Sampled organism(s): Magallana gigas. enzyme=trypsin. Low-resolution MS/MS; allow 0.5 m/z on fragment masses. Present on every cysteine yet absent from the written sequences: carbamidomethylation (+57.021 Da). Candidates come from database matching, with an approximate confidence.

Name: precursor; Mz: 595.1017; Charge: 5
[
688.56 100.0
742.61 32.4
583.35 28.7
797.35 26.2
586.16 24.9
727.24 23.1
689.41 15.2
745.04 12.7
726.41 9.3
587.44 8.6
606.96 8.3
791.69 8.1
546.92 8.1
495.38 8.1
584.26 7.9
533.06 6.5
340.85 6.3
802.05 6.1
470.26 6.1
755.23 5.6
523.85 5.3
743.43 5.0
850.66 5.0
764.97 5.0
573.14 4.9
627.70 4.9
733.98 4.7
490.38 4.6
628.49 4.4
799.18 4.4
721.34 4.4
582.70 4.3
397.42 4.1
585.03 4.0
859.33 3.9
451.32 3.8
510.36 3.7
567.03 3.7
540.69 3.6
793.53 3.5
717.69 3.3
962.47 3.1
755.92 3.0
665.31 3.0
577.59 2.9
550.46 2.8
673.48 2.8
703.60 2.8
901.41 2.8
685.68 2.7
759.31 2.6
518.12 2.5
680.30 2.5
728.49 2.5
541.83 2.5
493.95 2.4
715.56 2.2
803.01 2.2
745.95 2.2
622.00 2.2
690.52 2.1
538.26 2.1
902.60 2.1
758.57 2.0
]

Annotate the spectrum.
538.26 y4; 606.96 y10^2; 688.56 y11^2 +Y; 745.04 y12^2 +I; 727.24 y18^3; 797.35 y20^3 +PL; 470.26 b4; 583.35 b5 +I; 680.30 b6 +P; 546.92 b10^2; 742.61 b13^2 +YNN; 584.26 b5 13C

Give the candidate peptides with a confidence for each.
KDPEIPLGELYNNIYIHPDPDYTVR, 99%

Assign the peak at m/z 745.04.
The m/z 745.04 peak is y12^2, meaning the last 12 residues (IYIHPDPDYTVR), charge 2+.

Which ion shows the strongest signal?
m/z 688.56 represents y11^2, namely the last 11 residues (YIHPDPDYTVR), charge 2+.

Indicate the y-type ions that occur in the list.
y4, y10, y11, y12, y18 and y20.

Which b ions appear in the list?
b4, b5, b6, b10 and b13.